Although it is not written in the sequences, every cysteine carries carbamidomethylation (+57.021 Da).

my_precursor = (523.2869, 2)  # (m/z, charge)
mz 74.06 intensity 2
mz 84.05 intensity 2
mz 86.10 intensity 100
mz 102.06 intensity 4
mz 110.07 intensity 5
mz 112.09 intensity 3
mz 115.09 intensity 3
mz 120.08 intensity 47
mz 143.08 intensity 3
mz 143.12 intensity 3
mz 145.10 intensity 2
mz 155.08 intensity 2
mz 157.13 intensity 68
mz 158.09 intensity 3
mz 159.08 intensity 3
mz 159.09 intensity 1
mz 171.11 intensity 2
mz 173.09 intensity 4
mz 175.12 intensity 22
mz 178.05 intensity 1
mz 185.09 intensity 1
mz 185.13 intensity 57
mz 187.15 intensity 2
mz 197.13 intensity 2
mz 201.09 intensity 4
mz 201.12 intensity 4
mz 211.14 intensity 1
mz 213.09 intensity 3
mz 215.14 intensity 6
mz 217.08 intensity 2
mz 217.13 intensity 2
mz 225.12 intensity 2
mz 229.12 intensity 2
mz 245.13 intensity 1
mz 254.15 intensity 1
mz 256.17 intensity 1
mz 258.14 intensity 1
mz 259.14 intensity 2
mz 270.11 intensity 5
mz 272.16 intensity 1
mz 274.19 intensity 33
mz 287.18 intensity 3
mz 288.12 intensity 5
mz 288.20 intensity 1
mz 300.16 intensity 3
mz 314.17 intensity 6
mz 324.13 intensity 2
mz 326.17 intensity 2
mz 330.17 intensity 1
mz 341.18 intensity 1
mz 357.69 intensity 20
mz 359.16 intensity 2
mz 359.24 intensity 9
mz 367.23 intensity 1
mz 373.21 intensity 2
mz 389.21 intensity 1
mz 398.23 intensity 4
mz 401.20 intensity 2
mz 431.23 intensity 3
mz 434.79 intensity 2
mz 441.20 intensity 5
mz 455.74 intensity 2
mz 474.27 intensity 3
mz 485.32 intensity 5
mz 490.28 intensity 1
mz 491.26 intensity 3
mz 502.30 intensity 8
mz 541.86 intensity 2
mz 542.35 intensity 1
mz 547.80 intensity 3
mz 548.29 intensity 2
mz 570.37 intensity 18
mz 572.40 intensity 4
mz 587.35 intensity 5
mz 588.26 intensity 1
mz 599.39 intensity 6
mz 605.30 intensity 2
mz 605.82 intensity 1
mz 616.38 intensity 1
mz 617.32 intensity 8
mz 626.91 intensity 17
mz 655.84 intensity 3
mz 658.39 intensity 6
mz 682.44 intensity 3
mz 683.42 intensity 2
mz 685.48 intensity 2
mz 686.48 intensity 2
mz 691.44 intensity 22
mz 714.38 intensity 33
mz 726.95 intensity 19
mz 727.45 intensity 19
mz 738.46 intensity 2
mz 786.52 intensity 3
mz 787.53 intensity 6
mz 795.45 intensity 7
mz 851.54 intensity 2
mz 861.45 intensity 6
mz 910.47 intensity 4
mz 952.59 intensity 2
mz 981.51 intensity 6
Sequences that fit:
* ALFPDLDVR 99%
Mods: none
Calculated mass: 1044.5604 Da
Matched intensity: 59%
Cleavages seen: 7 of 8
From protein: ABC transport protein, ATP-binding component (FRAAL3531, Q0RJY6)
Location: 104-112
Protein's organism: Frankia alni
Measured neutral mass: 1044.559 Da
Explained peaks:
  86.10 imm. L/I
  157.13 a2+
  185.13 b2+
  120.08 imm. F
  274.19 y2+
  714.38 y6+
  175.12 y1+
  357.69 y6++
  502.30 y4+
  617.32 y5+
  861.45 y7+
  441.20 PDLD internal
  201.12 DL-CO internal
  213.09 PD internal
  431.23 y7++
  158.09 y1-NH3+
  112.09 imm. R-NH3
  217.13 FP-CO internal
  229.12 DL internal
  326.17 PDL internal
  185.09 PD-CO internal
  245.13 FP internal
  389.21 y3+

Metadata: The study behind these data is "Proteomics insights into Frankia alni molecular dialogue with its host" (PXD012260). Sample species: Frankia alni ACN14a. Sample conditions: strain: ACN14a. enzyme=trypsin. Source instrument: Q Exactive.